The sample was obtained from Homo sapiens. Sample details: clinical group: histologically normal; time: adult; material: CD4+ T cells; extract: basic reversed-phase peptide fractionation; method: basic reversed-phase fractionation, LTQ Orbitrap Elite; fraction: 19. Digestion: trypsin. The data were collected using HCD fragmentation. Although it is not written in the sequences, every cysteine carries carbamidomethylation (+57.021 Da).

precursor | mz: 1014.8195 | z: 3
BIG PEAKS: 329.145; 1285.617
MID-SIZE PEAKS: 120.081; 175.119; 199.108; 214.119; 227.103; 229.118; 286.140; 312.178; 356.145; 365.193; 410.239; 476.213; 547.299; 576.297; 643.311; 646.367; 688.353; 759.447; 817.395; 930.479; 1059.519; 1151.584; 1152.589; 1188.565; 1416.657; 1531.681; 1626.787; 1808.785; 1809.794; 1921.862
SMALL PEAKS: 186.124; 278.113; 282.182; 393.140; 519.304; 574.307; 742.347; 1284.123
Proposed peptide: (+43.01)-GLDFPAIQHVINYDMPEEIENYVHR
Conf.: secure
Modified residues: carbamylation on the N-terminus; Calculated mass: 3041.4342 Da; Error: +0.8 ppm; Intensity explained: 86%; Protein match: Probable ATP-dependent RNA helicase DDX41 (DDX41, Q9UJV9); Precursor neutral mass: 3041.437 Da; Order not shown by the fragments: G1-L2, P5-V10, N12-Y13, Y22-V23
Peaks accounted for:
| m/z | ion |
|---|---|
| 175.119 | y1 |
| 312.178 | y2 |
| 574.307 | y4 |
| 688.353 | y5 |
| 817.395 | y6 |
| 930.479 | y7 |
| 1059.519 | y8 |
| 1188.565 | y9 |
| 1285.617 | y10 |
| 643.311 | y10(2+) |
| 1416.657 | y11 |
| 1531.681 | y12 |
| 1808.785 | y14 |
| 1921.862 | y15 |
| 1284.123 | y21(2+) |
| 214.119 | b2 |
| 329.145 | b3 |
| 476.213 | b4 |
| 1626.787 | b14 |
| 186.124 | a2 |
| 199.108 | int. PE-28 |
| 227.103 | int. PE |
| 229.118 | int. LD |
| 278.113 | int. NY |
| 282.182 | int. PAI |
| 356.145 | int. PEE |
| 365.193 | int. QHV |
| 393.140 | int. NYD |
| 410.239 | int. PAIQ |
| 547.299 | int. PAIQH |
| 646.367 | int. PAIQHV |
| 120.081 | imm F |
| 1809.794 | y14 iso1 |